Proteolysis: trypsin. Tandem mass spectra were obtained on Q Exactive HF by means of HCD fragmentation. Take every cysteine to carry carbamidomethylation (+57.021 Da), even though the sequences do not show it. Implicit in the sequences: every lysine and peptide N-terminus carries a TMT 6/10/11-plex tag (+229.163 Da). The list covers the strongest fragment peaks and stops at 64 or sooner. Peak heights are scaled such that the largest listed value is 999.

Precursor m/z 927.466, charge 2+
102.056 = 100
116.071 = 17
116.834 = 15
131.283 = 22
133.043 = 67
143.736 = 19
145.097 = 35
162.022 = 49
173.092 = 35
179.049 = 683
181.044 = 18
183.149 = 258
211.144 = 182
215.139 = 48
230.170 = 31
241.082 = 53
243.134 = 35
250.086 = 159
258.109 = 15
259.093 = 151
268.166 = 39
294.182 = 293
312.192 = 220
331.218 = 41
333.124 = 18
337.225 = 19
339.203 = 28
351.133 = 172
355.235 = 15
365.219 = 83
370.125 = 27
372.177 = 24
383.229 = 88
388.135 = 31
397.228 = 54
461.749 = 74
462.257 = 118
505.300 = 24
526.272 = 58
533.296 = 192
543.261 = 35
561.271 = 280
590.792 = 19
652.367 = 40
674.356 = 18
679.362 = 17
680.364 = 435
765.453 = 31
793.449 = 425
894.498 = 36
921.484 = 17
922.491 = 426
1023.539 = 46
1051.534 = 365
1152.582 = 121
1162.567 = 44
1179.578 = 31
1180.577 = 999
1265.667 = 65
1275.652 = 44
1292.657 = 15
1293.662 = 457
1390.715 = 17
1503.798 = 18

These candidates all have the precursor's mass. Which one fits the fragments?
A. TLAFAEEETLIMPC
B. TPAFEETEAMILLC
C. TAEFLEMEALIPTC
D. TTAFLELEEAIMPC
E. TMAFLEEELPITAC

Final answer: E, TMAFLEEELPITAC.

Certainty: near certain
Annotation: b(8) (1180.58), y(1) (179.05), b(9) (1293.66), b(4) (680.36), b(6) (922.49), b(5) (793.45), b(7) (1051.53), PIT-H2O internal (294.18), y(5) (561.27), LP-CO internal (183.15), PIT internal (312.19), b(3) (533.30), LP internal (211.14), y(3) (351.13), y(2) (250.09), EE internal (259.09), a(8) (1152.58), b(2) (462.26), imm. E (102.06), PITA internal (383.23), imm. C(cam) (133.04), a(9) (1265.67), EE-H2O internal (241.08), IT internal (215.14), a(7) (1023.54), b(8)-H2O (1162.57), b(9)-H2O (1275.65), b(1) (331.22), a(4) (652.37), a(6) (894.50), y(5)-H2O (543.26), TA-CO internal (145.10), LE internal (243.13), TA internal (173.09), whole tag (230.17), EEE internal (388.14), a(5) (765.45), EEE-H2O internal (370.13), a(3) (505.30), LEE internal (372.18), y(6) (674.36), b(11) (1503.80), y(3)-H2O (333.12), b(10) (1390.72)